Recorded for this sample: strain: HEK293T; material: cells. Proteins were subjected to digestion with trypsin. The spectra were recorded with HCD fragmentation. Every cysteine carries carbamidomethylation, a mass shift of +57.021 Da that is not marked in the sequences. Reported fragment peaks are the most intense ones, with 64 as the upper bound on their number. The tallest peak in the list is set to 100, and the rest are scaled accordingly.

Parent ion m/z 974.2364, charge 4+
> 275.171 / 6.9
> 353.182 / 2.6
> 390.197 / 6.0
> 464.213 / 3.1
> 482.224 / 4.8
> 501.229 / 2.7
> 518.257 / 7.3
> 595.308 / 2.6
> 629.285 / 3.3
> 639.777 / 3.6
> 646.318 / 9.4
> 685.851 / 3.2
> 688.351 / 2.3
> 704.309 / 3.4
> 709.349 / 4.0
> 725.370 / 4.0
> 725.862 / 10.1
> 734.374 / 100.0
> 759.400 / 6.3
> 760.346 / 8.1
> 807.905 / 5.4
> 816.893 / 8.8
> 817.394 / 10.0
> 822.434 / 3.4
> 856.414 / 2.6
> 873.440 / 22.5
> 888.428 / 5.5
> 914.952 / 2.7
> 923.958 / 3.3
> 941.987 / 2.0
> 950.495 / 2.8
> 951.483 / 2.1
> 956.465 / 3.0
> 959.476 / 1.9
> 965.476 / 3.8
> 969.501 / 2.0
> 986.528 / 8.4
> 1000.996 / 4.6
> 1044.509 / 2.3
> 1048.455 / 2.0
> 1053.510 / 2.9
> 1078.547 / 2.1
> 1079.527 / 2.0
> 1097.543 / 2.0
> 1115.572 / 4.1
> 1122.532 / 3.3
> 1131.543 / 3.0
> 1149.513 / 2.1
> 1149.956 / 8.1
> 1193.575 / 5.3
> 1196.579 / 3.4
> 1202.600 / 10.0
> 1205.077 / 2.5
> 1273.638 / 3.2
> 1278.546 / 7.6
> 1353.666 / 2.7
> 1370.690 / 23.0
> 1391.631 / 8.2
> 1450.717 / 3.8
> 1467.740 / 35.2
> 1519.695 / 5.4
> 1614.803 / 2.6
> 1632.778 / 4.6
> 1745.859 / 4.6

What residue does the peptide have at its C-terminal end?
Lysine, i.e. K.

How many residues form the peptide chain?
35 residues long.

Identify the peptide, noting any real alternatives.
IKTESEEACTEIQLLTTASSSFPPASELNLQQDQK
Assignment confidence: firm

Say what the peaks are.
275.171: y2
390.197: y3
518.257: y4
646.318: y5
759.400: y6
873.440: y7
986.528: y8
1115.572: y9
1202.600: y10
1273.638: y11
1370.690: y12
685.851: y12++
1467.740: y13
734.374: y13++
1614.803: y14
807.905: y14++
688.351: b6
817.394: b7
888.428: b8
1048.455: b9
1149.513: b10
1278.546: b11
639.777: b11++
1391.631: b12
1519.695: b13
760.346: b13++
1632.778: b14
816.893: b14++
1745.859: b15
923.958: b16++
1053.510: b19++
501.229: y4-NH3
629.285: y5-NH3
856.414: y7-NH3
969.501: y8-NH3
1353.666: y12-NH3
1450.717: y13-NH3
725.370: y13-H2O++
725.862: y13-NH3++
914.952: b16-H2O++
965.476: b17-H2O++
1000.996: b18-H2O++
1044.509: b19-H2O++
1131.543: b21-H2O++
1205.077: b22-H2O++
353.182: int(PPAS)
482.224: int(PPASE)
595.308: int(PPASEL)

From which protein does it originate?
Lysine-specific demethylase 9 (RSBN1, Q5VWQ0), residues 739 to 773.

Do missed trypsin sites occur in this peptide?
1 (after K2).